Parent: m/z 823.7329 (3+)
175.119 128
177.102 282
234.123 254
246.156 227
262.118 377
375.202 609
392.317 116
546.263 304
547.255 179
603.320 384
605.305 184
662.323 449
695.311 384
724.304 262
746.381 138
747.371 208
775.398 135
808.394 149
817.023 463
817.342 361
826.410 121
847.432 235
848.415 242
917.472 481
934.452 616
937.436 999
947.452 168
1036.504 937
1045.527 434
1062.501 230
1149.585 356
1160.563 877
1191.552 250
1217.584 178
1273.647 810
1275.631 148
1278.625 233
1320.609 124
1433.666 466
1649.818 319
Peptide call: HETAQQLEVLEQ[Deamidated]QSTSLGQDAR
Reliability: 0.35
Competing matches: something else 0.65
Observed mass: 2468.177 Da
Ions assigned:
y_1+: 175.119
y_2+: 246.156
y_5+: 546.263
b_6+: 695.311
y_7+: 746.381
b_7+: 808.394
y_8+: 847.432
y_9+: 934.452
b_8+: 937.436
b_9+: 1036.504
y_10+: 1062.501
b_10+: 1149.585
y_11+: 1191.552
b_11+: 1278.625
y_12+: 1320.609
y_13+: 1433.666

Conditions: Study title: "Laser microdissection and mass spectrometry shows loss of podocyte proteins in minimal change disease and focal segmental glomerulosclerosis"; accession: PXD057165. organism=Homo sapiens. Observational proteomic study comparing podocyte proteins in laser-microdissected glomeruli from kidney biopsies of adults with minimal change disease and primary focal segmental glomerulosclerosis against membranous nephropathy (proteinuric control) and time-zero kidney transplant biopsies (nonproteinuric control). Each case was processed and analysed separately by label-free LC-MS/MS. Conditions of this sample: material: kidney glomeruli (laser-microdissected, FFPE biopsy); clinical group: primary focal segmental glomerulosclerosis. Digested with trypsin. The mass spectrometer was Q Exactive.